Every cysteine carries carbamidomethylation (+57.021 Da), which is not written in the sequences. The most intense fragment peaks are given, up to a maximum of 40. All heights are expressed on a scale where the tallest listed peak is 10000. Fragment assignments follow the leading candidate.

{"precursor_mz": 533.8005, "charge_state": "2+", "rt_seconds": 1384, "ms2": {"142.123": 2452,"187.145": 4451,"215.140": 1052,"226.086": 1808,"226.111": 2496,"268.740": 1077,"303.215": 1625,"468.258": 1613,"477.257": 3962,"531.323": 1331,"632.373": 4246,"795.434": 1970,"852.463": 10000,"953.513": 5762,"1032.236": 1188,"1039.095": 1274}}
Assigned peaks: y2 +KR = 303.215, y4 +VE = 531.323, y5 +T = 632.373, y6 +Y = 795.434, y7 +G = 852.463, y8 +T = 953.513, y8 2+ = 477.257, b2 +IT = 215.140, y8-H2O 2+ = 468.258, a2 = 187.145
Hits:
1. ITGYTVEKR (prob. 0.99)
Modifications: none; Elemental formula: C47H79N13O15; Precursor mass error: +4.3 ppm; Bond coverage: 6 of 8; Precursor neutral mass: 1065.586 Da; Order not shown by the fragments: V6-E7, K8-R9

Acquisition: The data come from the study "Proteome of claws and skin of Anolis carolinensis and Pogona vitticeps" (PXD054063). Species listed for the study: Anolis carolinensis and Pogona vitticeps. The proteins were cleaved with trypsin. These are HCD spectra acquired on Orbitrap Exploris 480.